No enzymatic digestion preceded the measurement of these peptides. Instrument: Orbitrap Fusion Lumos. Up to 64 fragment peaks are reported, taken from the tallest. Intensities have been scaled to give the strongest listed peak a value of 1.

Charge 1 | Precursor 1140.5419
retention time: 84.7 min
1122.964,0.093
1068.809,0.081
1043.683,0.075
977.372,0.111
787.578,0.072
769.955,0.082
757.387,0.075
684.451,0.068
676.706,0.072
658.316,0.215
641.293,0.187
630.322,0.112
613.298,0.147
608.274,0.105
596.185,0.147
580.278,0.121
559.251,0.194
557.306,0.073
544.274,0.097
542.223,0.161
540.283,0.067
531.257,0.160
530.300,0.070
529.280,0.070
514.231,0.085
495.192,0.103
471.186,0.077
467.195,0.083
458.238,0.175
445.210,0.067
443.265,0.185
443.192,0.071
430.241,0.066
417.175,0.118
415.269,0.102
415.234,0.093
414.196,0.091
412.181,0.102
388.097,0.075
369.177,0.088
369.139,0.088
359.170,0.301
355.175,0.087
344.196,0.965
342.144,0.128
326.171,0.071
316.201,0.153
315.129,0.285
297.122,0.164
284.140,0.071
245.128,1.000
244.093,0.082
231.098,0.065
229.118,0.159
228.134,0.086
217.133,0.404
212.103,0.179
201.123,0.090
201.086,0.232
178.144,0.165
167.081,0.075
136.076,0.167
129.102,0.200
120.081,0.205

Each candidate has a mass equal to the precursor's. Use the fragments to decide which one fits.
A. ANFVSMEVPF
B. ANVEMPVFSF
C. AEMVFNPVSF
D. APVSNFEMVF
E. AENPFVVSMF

E.

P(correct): 0.99
Peaks accounted for: imm F 120.081, b2+ 201.086, y2+ 297.122, b3+ 315.129, b4+ 412.181, a5+ 531.257, b5-NH3+ 542.223, b5+ 559.251, a6+ 630.322, b6-NH3+ 641.293, b6+ 658.316, b7+ 757.387